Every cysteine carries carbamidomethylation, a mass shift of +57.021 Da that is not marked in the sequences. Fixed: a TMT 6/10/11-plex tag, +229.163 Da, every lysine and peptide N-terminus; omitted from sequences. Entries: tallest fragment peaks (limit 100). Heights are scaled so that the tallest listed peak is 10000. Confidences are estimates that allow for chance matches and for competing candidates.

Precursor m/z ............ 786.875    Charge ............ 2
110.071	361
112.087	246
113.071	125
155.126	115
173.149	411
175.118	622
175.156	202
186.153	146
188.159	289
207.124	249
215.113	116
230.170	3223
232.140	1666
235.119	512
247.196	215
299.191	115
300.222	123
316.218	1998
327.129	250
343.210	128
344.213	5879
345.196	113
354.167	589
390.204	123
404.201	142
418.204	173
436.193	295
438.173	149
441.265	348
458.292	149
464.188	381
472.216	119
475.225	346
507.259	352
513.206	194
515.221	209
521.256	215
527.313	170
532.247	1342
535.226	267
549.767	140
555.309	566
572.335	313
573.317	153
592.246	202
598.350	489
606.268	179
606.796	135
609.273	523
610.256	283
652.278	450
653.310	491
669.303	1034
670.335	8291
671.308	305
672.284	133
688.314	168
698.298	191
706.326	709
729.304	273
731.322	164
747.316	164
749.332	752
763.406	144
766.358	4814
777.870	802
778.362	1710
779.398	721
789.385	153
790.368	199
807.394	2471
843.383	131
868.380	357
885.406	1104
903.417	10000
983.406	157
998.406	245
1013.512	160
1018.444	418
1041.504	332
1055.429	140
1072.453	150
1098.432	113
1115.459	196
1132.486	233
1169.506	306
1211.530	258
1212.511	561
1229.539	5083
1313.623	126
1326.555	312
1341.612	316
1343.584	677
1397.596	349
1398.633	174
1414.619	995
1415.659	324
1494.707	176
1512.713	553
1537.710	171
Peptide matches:
1. NPNDHPHGGGEGR: near certain, 99%
Modifications: only the fixed ones; Theoretical neutral mass: 1571.7392 Da; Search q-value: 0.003; Source protein: Large ribosomal subunit protein uL2 (rplB, P60431); Position in protein: 226-238; Organism: Staphylococcus aureus; Peptide ends: one end was not made by the enzyme; Stretches of unproven order: G10-E11
Ion assignments:
- imm H, 110.071
- imm R-NH3, 112.087
- y1, 175.118
- internal HP-CO, 207.124
- y2-NH3, 215.113
- tag ion, 230.170
- y2, 232.140
- internal HP, 235.119
- a1, 316.218
- internal PND, 327.129
- b1, 344.213
- y4, 418.204
- b2, 441.265
- internal PNDH, 464.188
- y5, 475.225
- y6-NH3, 515.221
- b7++, 521.256
- a3, 527.313
- y6, 532.247
- internal PHGGGE, 535.226
- b8++, 549.767
- b3, 555.309
- y12-H2O++, 606.268
- y7-NH3, 652.278
- b4-NH3, 653.310
- y7, 669.303
- b4, 670.335
- b11++, 671.308
- internal PNDHPH, 698.298
- y8-NH3, 749.332
- y8, 766.358
- prec-H2O++, 777.870
- prec-NH3++, 778.362
- a5, 779.398
- b5-H2O, 789.385
- b5-NH3, 790.368
- b5, 807.394
- y9-H2O, 885.406
- y9, 903.417
- a7, 1013.512
- y10, 1018.444
- b7, 1041.504
- y11-NH3, 1115.459
- y11, 1132.486
- y12-H2O, 1211.530
- y12-NH3, 1212.511
- y12, 1229.539
- a11, 1313.623
- b11, 1341.612
- b12, 1398.633

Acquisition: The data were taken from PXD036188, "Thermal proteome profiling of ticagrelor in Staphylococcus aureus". The sample originates from Staphylococcus aureus. Recorded for this sample: tmt mix: ticagrelor doses and temperatures (2D thermal proteome profiling). The digestion used trypsin. The measurements were made on Q Exactive.